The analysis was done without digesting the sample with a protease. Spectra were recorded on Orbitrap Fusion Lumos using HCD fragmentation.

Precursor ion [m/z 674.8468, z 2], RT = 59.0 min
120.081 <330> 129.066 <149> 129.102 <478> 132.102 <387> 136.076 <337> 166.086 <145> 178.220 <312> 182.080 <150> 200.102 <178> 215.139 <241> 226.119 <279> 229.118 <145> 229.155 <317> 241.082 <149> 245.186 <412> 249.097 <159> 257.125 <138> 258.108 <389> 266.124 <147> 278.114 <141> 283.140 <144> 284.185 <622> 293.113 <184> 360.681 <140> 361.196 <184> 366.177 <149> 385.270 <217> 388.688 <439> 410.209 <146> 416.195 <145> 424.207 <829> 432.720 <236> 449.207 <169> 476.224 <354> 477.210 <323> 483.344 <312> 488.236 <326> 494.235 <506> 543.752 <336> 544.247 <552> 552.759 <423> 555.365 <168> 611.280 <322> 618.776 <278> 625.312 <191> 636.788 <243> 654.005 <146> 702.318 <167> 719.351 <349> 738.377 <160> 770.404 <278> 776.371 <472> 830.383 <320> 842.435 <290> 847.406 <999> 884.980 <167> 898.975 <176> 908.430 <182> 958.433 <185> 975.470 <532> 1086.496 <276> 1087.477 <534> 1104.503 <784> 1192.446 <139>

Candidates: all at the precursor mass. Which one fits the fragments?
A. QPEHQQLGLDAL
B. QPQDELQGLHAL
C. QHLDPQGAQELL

C fits best.

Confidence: 0.99
Fragment matches:
132.102  y1
245.186  y2
266.124  b2
494.235  b4
719.351  b6
776.371  b7
388.688  b7²⁺
847.406  b8
424.207  b8²⁺
975.470  b9
488.236  b9²⁺
1104.503  b10
552.759  b10²⁺
249.097  b2-NH3
361.196  b3-H2O
476.224  b4-H2O
477.210  b4-NH3
702.318  b6-NH3
830.383  b8-NH3
958.433  b9-NH3
1086.496  b10-H2O
1087.477  b10-NH3
543.752  b10-H2O²⁺
544.247  b10-NH3²⁺
129.066  int(GA)
200.102  int(AQ)
226.119  int(PQ)
229.118  int(LD)
257.125  int(QGA)
258.108  int(QE)
283.140  int(PQG)
366.177  int(HLD)
611.280  int(PQGAQE)